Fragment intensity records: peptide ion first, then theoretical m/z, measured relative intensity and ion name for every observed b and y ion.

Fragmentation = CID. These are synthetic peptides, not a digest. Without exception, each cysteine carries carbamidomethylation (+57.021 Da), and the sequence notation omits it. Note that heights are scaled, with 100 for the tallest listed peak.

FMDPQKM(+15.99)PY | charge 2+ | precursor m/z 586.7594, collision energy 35
279.134 83 y_2
390.191 8 y_6^2+
394.143 24 b_3
426.169 11 y_3
447.705 18 y_7^2+
496.222 8 b_8^2+
513.225 2 y_8^2+
554.264 21 y_4
619.254 4 b_5
682.323 1 y_5
747.349 13 b_6
779.376 39 y_6
894.385 100 b_7

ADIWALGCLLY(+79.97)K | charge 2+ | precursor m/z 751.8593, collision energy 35
300.155 6 b_3
390.142 44 y_2
486.235 17 b_4
503.227 13 y_3
557.272 26 b_5
602.285 27 y_9^2+
616.311 10 y_4
658.827 11 y_10^2+
670.356 50 b_6
716.341 2 y_11^2+
727.377 15 b_7
776.341 17 y_5
833.363 100 y_6
887.408 5 b_8
946.447 46 y_7
1000.492 9 b_9
1017.484 43 y_8
1113.576 35 b_10
1203.563 16 y_9
1356.606 9 b_11

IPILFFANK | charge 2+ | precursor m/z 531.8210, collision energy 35
211.144 8 b_2
324.228 9 b_3
332.193 2 y_3
426.753 2 y_7^2+
437.312 5 b_4
475.279 100 y_8^2+
479.261 6 y_4
584.381 3 b_5
626.330 20 y_5
731.449 2 b_6
739.414 21 y_6
802.486 2 b_7
852.498 23 y_7
916.529 1 b_8
949.551 13 y_8

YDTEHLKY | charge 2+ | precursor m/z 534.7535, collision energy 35
182.081 53 y_1
279.098 45 b_2
280.663 8 y_4^2+
310.176 30 y_2
380.145 11 b_3
395.708 49 y_6^2+
423.260 21 y_3
444.217 100 b_7^2+
453.222 32 y_7^2+
560.319 26 y_4
646.247 25 b_5
689.362 13 y_5
759.331 60 b_6
790.409 74 y_6
887.426 77 b_7
905.436 26 y_7

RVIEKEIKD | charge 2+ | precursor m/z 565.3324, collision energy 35
262.140 7 y_2
369.261 3 b_3
375.224 7 y_3
434.766 7 b_7^2+
487.282 2 y_8^2+
498.814 100 b_8^2+
504.266 1 y_4
626.398 7 b_5
632.361 2 y_5
755.441 18 b_6
868.525 26 b_7

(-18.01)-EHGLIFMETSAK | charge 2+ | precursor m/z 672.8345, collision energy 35
218.150 1 y_2
249.098 16 b_2
305.182 3 y_3
306.120 21 b_3
406.230 8 y_4
407.194 2 y_7^2+
419.204 49 b_4
470.223 2 b_8^2+
520.278 1 y_9^2+
532.288 43 b_5
535.272 11 y_5
564.263 2 b_10^2+
617.318 3 y_11^2+
666.313 13 y_6
679.356 4 b_6
810.397 6 b_7
813.381 100 y_7
926.465 52 y_8
939.439 7 b_8
1039.549 4 y_9
1040.487 3 b_9
1096.571 17 y_10
1198.556 2 b_11

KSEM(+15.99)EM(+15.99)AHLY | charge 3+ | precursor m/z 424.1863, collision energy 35
173.092 6 b_3^2+
182.081 52 y_1
216.134 9 b_2
246.610 12 b_4^2+
295.165 21 y_2
311.131 30 b_5^2+
325.652 36 y_5^2+
345.177 21 b_3
384.649 64 b_6^2+
390.173 18 y_6^2+
432.224 18 y_3
463.691 18 y_7^2+
488.697 36 b_8^2+
492.212 24 b_4
503.261 100 y_4
528.212 6 y_8^2+
545.239 55 b_9^2+
571.728 18 y_9^2+
621.255 27 b_5
650.297 42 y_5
779.339 12 y_6

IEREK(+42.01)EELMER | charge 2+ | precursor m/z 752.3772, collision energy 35
243.134 3 b_2
304.162 10 y_2
339.168 2 y_5^2+
399.235 11 b_3
414.217 3 b_6^2+
435.202 9 y_3
478.738 2 b_7^2+
528.278 9 b_4
535.280 6 b_8^2+
548.286 58 y_4
553.263 4 y_8^2+
600.800 2 b_9^2+
631.314 100 y_9^2+
665.321 6 b_10^2+
677.329 56 y_5
695.835 9 y_10^2+
698.383 19 b_5
806.371 15 y_6
827.426 39 b_6
956.468 66 b_7
976.477 29 y_7
1069.552 38 b_8
1105.519 31 y_8
1200.593 23 b_9
1329.635 60 b_10

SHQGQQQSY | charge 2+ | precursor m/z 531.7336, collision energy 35
182.081 33 y_1
225.098 15 b_2
269.113 48 y_2
269.622 11 b_5^2+
333.651 4 b_6^2+
353.157 7 b_3
397.172 22 y_3
397.681 7 b_7^2+
410.178 7 b_4
441.197 96 b_8^2+
525.230 15 y_4
538.237 11 b_5
666.295 33 b_6
710.310 7 y_6
794.354 100 b_7
838.369 4 y_7
881.386 19 b_8

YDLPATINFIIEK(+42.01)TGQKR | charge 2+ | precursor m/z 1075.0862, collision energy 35
392.182 1 b_3
488.294 8 y_4
489.234 2 b_4
560.271 1 b_5
589.342 8 y_5
661.319 3 b_6
688.388 2 y_11^2+
744.930 1 y_12^2+
759.447 15 y_6
774.403 2 b_7
780.919 1 b_13^2+
795.454 10 y_13^2+
830.973 2 y_14^2+
831.443 3 b_14^2+
879.499 76 y_15^2+
888.490 21 y_7
936.041 100 y_16^2+
988.030 1 b_17^2+
993.555 2 y_17^2+
1001.574 29 y_8
1035.515 5 b_9
1114.658 18 y_9
1148.599 2 b_10
1261.726 13 y_10
1375.769 34 y_11
1390.725 2 b_12
1488.853 9 y_12
1560.831 1 b_13
1589.901 6 y_13
1660.938 1 y_14
1661.879 2 b_14
1757.991 3 y_15

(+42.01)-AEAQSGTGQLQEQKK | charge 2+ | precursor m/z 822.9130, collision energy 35
243.098 14 b_2
275.208 6 y_2
314.135 35 b_3
403.266 13 y_3
442.193 10 b_4
479.769 3 y_8^2+
529.225 25 b_5
530.293 7 y_9^2+
532.309 27 y_4
558.804 8 y_10^2+
586.247 2 b_6
602.320 31 y_11^2+
660.367 31 y_5
666.349 14 y_12^2+
687.294 13 b_7
701.868 91 y_13^2+
744.316 3 b_8
749.860 6 b_14^2+
766.389 40 y_14^2+
773.452 43 y_6
872.374 5 b_9
901.510 11 y_7
958.532 72 y_8
985.458 26 b_10
1059.579 32 y_9
1113.517 1 b_11
1116.601 85 y_10
1203.633 100 y_11
1242.560 8 b_12
1331.691 11 y_12
1402.729 5 y_13

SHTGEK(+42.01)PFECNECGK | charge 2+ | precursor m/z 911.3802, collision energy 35
326.146 3 b_3
364.165 4 y_3
383.167 2 b_4
390.188 1 b_7^2+
493.208 5 y_4
512.210 6 b_5
570.726 1 y_9^2+
607.250 4 y_5
608.259 1 b_10^2+
655.779 4 y_10^2+
665.280 2 b_11^2+
682.315 53 b_6
729.801 3 b_12^2+
767.281 17 y_6
779.368 2 b_7
799.335 15 y_13^2+
838.327 3 b_14^2+
867.864 13 y_14^2+
896.324 13 y_7
926.437 5 b_8
1043.392 3 y_8
1055.479 11 b_9
1140.445 100 y_9
1215.510 6 b_10
1310.550 24 y_10
1329.553 4 b_11
1439.593 5 y_11
1458.595 7 b_12
1496.615 37 y_12
1597.662 29 y_13
1618.626 3 b_13

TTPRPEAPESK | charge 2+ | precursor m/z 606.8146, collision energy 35
203.103 4 b_2
234.145 42 y_2
363.187 1 y_3
456.257 9 b_4
457.241 1 y_8^2+
460.240 26 y_4
505.767 85 y_9^2+
531.277 31 y_5
533.762 3 b_10^2+
553.309 2 b_5
556.291 3 y_10^2+
682.352 40 b_6
753.389 40 b_7
757.373 15 y_7
850.442 2 b_8
979.484 100 b_9
1010.527 34 y_9
1066.516 14 b_10